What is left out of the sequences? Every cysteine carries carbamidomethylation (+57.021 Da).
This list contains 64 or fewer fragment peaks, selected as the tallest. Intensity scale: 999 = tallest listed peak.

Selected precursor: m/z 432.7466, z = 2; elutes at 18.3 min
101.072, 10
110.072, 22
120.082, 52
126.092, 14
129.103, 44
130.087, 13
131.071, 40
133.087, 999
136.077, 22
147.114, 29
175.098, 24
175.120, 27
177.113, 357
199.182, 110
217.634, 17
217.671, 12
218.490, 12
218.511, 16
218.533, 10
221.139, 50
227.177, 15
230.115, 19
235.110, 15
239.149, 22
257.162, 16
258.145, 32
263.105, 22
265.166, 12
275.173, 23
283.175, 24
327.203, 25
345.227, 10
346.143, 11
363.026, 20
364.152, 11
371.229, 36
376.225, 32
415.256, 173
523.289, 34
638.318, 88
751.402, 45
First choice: LLDFTQK, firm
Mods: none
Formula: C40H65N9O12
Calculated monoisotopic mass: 863.4753 Da
Precursor mass error: +3.9 ppm
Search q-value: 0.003
Neutral mass: 863.479 Da
Peaks accounted for:
ion	m/z
Q immonium	101.072
F immonium	120.082
y1-H2O	129.103
y1-NH3	130.087
y1	147.114
a2	199.182
b2	227.177
y2-H2O	257.162
y2-NH3	258.145
y2	275.173
y3	376.225
y4	523.289
y5	638.318
y6	751.402

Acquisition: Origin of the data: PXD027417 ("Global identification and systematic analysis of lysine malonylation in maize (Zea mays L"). The sample was sourced from Zea mays. Qualitative survey of lysine malonylation in maize young leaves. Leaf protein pooled from three plants was digested, fractionated and enriched with an anti-malonyllysine antibody, then analysed by LC-MS/MS to map malonylation sites; there is no comparison between conditions. Sample details: strain: Qingnong-11; material: young leaves; time: four-leaf stage; setting: greenhouse, 25 °C; extract: anti-malonyllysine antibody enrichment of tryptic peptides. The proteins were cleaved with trypsin. The instrument was Q Exactive Plus, and the fragmentation method was HCD.